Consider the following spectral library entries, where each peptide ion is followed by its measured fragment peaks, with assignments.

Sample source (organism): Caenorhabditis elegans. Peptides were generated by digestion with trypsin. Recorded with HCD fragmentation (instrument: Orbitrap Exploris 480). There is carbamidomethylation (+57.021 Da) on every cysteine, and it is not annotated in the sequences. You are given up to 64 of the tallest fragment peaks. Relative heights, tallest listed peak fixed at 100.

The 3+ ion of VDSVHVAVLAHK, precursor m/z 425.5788
120.080; 47
129.101; 100 = y1-H2O
130.086; 28 = y1-NH3
136.075; 8
141.066; 7
143.117; 11
147.112; 39 = y1
157.133; 28
169.060; 11
169.096; 10
175.118; 8
183.148; 7
185.128; 17
186.088; 7
186.123; 15
187.107; 8 = a2
191.117; 15
201.122; 7
204.134; 6
205.096; 9
211.143; 14
215.102; 10 = b2
218.149; 10
219.113; 7
226.118; 7
230.076; 8
233.164; 7
237.134; 8
240.134; 7
244.129; 10
244.647; 11
278.152; 18
284.169; 12 = y2
318.679; 6
324.164; 9 = int. SVH
331.196; 10
342.186; 7
392.722; 7
437.763; 18 = y8^2
439.194; 13 = int. DSVH
458.268; 10
488.285; 41
515.776; 11
517.260; 9
518.259; 9
524.268; 7
529.936; 8
530.814; 18 = y10^2
538.259; 13 = b5
579.317; 10 = y11-H2O^2
579.825; 18
588.328; 41 = y11^2
607.377; 19
630.347; 10
638.396; 24 = y6
644.343; 8
673.273; 10
673.406; 20
701.862; 11
737.465; 18 = y7
758.886; 8
784.410; 6
874.525; 7 = y8
1030.565; 8
Reliability: 0.99

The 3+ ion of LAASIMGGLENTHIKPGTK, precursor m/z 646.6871
120.080; 22
129.101; 21 = y1-H2O
131.117; 26
136.075; 48
147.112; 12 = y1
157.133; 74 = a2
159.075; 13 = int. AS
161.117; 8
173.128; 25 = int. SI-CO
175.118; 45
185.128; 83 = b2
201.123; 14 = int. SI
210.023; 14
227.480; 9
246.125; 11
249.159; 63
254.147; 23
256.164; 25 = b3
257.092; 9
274.121; 44
277.154; 40
303.212; 76
325.185; 33 = b4-H2O
330.169; 8
343.195; 19 = b4
402.233; 78 = y4
508.708; 11
530.327; 36 = y5
562.800; 9 = y10^2
589.269; 11
589.763; 9
603.309; 16
630.317; 25
637.307; 12
643.398; 10 = y6
648.359; 16
659.336; 23
663.335; 18
667.363; 10 = y13-H2O^2
667.859; 15 = y13-NH3^2
676.365; 78 = y13^2
702.369; 14
717.285; 21
732.872; 13 = y14-H2O^2
734.363; 16
741.888; 97 = y14^2
742.390; 100 = y14^2 13C
798.424; 22 = y15^2
822.405; 10
831.421; 23
835.407; 11
841.941; 44 = y16^2
877.466; 52 = y17^2
912.979; 23 = y18^2
915.334; 34
916.336; 35
1014.398; 41
1017.493; 42
1018.491; 44
1124.594; 14 = y10
1178.501; 16
1351.738; 12 = y13
1352.737; 20 = y13 13C
1666.065; 10
Reliability: 0.99